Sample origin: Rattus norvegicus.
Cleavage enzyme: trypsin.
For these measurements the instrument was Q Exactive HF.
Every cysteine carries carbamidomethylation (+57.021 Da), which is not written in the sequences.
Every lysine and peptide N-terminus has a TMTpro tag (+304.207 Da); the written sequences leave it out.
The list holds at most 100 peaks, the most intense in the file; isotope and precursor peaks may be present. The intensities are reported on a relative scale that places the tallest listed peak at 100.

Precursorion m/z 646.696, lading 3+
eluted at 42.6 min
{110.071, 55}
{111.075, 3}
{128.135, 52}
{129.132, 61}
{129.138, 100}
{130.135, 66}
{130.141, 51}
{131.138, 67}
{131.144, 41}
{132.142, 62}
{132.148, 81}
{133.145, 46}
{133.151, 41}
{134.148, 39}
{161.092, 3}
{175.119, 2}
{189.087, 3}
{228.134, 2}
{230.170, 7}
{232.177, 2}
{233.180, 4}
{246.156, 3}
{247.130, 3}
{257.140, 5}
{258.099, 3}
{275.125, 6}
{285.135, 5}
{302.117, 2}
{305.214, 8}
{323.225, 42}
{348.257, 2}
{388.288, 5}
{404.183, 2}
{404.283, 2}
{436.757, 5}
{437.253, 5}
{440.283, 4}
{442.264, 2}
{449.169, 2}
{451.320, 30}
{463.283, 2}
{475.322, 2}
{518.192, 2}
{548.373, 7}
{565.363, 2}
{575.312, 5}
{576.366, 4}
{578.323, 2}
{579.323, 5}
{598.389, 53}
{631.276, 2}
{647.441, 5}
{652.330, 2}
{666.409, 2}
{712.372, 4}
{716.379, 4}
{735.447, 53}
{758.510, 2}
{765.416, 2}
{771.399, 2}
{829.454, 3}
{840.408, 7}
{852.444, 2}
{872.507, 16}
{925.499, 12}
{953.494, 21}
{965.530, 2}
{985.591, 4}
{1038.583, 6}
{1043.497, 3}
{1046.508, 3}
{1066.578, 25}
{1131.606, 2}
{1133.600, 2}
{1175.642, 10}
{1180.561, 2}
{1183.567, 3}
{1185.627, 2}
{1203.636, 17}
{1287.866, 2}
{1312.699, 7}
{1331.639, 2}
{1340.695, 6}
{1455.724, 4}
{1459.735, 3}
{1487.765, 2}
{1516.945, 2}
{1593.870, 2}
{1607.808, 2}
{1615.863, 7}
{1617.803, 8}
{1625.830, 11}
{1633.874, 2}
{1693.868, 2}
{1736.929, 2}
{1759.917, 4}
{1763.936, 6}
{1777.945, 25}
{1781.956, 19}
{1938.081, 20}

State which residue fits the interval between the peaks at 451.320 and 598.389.
The step is 147.069; phenylalanine (F) has residue mass 147.068 and matches it.

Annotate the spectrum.
110.071: imm H
111.075: imm H isotope
128.135: tag reporter
129.132: tag reporter
129.138: tag reporter
130.135: tag reporter
130.141: tag reporter
131.138: tag reporter
131.144: tag reporter
132.142: tag reporter
132.148: tag reporter
133.145: tag reporter
133.151: tag reporter
134.148: tag reporter
247.130: internal HH-CO
257.140: internal HF-CO
275.125: internal HH
285.135: internal HF
305.214: cleaved tag
436.757: y4++
451.320: y1+
598.389: y2+
735.447: y3+
840.408: b5+
872.507: y4+
925.499: a6+
953.494: b6+
985.591: y5+
1038.583: a7+
1066.578: b7+
1175.642: a8+
1185.627: b8-H2O+
1203.636: b8+
1312.699: a9+
1340.695: b9+
1487.765: b10+
1938.081: p+

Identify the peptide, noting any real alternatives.
TSMESLIHHFK (0.99)

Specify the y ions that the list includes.
y1, y2, y3, y4 and y5.